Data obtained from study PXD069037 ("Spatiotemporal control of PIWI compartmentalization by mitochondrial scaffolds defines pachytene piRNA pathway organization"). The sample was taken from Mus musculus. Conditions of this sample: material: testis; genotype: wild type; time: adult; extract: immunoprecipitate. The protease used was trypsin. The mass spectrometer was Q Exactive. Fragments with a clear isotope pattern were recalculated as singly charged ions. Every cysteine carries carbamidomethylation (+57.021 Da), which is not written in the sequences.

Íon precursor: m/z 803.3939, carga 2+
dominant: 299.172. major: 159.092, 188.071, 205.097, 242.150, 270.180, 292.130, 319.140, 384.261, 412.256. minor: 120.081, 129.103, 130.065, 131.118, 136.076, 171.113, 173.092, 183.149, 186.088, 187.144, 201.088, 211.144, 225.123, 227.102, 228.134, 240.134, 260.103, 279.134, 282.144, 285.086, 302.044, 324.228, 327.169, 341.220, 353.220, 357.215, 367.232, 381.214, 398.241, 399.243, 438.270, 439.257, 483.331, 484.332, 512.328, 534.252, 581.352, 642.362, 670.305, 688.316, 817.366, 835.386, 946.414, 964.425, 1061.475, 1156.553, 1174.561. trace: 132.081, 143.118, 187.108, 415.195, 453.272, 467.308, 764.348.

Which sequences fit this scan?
{"EATEKEFEPLLNW": "99%"}

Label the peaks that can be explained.
imm(F) (120.081), imm(W) (159.092), a2 (173.092), b2 (201.088), y1 (205.097), y2 (319.140), int(PLL) (324.228), int(LLN) (341.220), y3-NH3 (415.195), int(PLLN) (438.270), int(EPLL) (453.272), int(EKEF) (534.252), y5 (642.362), b6-H2O (670.305), b6 (688.316), b7-H2O (817.366), b7 (835.386), b8-H2O (946.414), b8 (964.425), b9 (1061.475), b10-H2O (1156.553), b10 (1174.561)

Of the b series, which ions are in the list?
b2, b6, b7, b8, b9 and b10.